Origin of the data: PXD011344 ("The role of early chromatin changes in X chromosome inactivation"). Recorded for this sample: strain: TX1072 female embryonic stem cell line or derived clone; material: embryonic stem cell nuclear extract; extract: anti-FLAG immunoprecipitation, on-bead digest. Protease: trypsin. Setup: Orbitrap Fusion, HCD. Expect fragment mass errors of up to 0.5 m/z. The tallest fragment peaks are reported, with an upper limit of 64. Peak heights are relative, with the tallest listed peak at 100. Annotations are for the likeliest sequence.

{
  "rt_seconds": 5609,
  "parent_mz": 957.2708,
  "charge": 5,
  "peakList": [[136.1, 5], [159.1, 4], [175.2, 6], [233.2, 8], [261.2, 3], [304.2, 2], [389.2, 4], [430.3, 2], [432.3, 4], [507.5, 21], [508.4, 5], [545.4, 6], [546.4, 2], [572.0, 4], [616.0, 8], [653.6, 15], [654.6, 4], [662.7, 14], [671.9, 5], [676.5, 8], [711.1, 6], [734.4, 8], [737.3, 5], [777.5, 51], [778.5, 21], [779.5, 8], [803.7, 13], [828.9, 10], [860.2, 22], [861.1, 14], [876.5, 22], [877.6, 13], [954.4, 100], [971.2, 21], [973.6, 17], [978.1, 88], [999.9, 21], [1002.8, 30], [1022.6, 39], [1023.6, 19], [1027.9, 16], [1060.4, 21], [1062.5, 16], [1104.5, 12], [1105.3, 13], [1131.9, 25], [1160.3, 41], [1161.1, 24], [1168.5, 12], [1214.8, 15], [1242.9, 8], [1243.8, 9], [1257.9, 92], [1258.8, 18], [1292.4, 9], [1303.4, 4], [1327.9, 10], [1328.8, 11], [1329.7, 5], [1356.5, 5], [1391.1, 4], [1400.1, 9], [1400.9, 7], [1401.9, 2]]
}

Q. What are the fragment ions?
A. 175.2 is y1 +R, 304.2 is y2 +E, 432.3 is y3 +Q, 545.4 is y4 +L, 676.5 is y5 +M, 777.5 is y6 +T, 876.5 is y7 +V, 507.5 is y8++ +H, 572.0 is y9++ +E, 653.6 is y10++ +Y, 711.1 is y11++ +D, 803.7 is y13++ +GQ, 860.2 is y14++ +L, 999.9 is y26+++, 1104.5 is y28+++ +QW, 261.2 is b2 +LF, 389.2 is b3 +Q, 616.0 is b10++, 1242.9 is b20++, 828.9 is b20+++, 1292.4 is b21++ +V, 1327.9 is b22++ +A, 1356.5 is b23++ +G, 1400.1 is b24++ +S, 1022.6 is b26+++ +HE, 1160.3 is b30+++, 233.2 is a2, 136.1 is immonium Y, 159.1 is immonium W, 546.4 is y4 iso1, 778.5 is y6 iso1, 877.6 is y7 iso1

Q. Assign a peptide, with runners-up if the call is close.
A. LFQLNREVDDLEQWIAEREVVAGSHELGQDYEHVTMLQER
Conf.: confident, 99%

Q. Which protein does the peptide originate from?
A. Spectrin beta chain, non-erythrocytic 1 (Sptbn1, Q62261), residues 1700 to 1739.

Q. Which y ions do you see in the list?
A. y1, y2, y3, y4, y5, y6, y7, y8, y9, y10, y11, y13, y14, y26 and y28.

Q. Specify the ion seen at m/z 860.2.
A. m/z 860.2 = y14++; the last 14 residues (LGQDYEHVTMLQER), charge 2+.